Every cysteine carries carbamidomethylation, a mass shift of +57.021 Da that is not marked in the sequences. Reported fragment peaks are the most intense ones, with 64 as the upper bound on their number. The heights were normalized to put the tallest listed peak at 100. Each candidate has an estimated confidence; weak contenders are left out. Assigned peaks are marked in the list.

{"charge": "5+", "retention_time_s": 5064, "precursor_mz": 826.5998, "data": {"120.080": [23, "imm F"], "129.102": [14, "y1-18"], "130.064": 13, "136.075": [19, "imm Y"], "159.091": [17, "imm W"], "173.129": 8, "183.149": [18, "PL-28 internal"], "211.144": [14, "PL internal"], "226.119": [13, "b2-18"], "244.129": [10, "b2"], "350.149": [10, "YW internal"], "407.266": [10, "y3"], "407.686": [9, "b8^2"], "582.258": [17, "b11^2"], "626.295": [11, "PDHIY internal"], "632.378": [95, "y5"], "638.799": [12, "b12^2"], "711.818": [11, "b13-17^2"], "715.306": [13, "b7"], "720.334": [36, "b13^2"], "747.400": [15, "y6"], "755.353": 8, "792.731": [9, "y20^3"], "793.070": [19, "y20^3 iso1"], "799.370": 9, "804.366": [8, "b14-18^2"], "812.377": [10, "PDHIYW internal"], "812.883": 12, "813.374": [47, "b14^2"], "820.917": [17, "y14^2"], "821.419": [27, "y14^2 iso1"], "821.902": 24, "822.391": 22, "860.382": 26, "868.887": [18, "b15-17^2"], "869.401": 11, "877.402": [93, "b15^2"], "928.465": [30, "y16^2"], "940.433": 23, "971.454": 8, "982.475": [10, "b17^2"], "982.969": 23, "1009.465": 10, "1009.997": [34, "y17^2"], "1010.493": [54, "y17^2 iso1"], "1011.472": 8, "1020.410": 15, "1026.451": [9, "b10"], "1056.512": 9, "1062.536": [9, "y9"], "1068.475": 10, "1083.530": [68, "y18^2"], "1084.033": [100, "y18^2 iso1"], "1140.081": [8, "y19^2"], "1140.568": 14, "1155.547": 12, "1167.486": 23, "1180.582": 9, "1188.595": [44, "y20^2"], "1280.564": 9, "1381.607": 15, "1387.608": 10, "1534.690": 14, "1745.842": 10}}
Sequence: DKQDGGNVPDHIYWQPLFYTNPHSEKESVDPQFLK (secure, 99%)
Mass error: -0.7 ppm | Intensity explained: 74% | From protein: Rhoptry kinase family protein ROP26 (Incomplete catalytic triad) (ROP26, A0A125YSW0) | Position in protein: 120-154 | Measured neutral mass: 4127.963 Da | Order not shown by the fragments: D1-K2, Q3-N7, P9-D10, T20-N21, P22-K26, E27-V29, P31-Q32, F33-K35

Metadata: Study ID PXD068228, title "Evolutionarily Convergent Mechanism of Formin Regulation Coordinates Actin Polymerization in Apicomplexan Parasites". Species sampled: Toxoplasma gondii ME49. Bead-bound proteins boiled in reducing buffer, partly separated on 12% Bis-Tris gel, Coomassie-stained, excised, reduced, alkylated, trypsin-digested in gel; 2 h C18 nanoLC on Orbitrap Eclipse, data-dependent HCD MS2. The sample: strain: ME49; extract: in-gel tryptic digest. The peptides result from digestion with trypsin. The spectra were recorded on Orbitrap Eclipse.